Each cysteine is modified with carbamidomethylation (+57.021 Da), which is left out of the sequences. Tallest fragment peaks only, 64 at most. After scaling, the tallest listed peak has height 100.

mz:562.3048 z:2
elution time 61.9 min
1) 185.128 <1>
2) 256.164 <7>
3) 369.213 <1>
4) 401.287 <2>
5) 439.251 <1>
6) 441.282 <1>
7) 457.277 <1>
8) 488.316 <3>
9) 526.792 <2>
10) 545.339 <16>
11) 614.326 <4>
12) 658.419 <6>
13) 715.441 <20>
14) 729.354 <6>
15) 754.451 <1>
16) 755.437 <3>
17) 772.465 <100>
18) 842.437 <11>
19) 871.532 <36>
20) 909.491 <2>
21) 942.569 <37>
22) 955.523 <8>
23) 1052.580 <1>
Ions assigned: 614.326 y4 | 729.354 y5 +D | 842.437 y6 +L | 955.523 y7 +L | 1052.580 y8 +P | 526.792 y8 2+
Call: APLLDYIYR
Chance of being right: 0.90
Modified residues: none
Matched intensity: 12%
From protein: Ral GTPase-activating protein subunit alpha-2 (RALGAPA2, Q2PPJ7)
Location: 1292-1300
Measured neutral mass: 1122.595 Da

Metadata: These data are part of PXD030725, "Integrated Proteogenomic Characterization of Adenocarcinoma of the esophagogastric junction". The biological source of the sample is Homo sapiens. Recorded for this sample: material: esophagogastric junction tissue. Digestion of the proteins employed trypsin. Acquired on autoflex.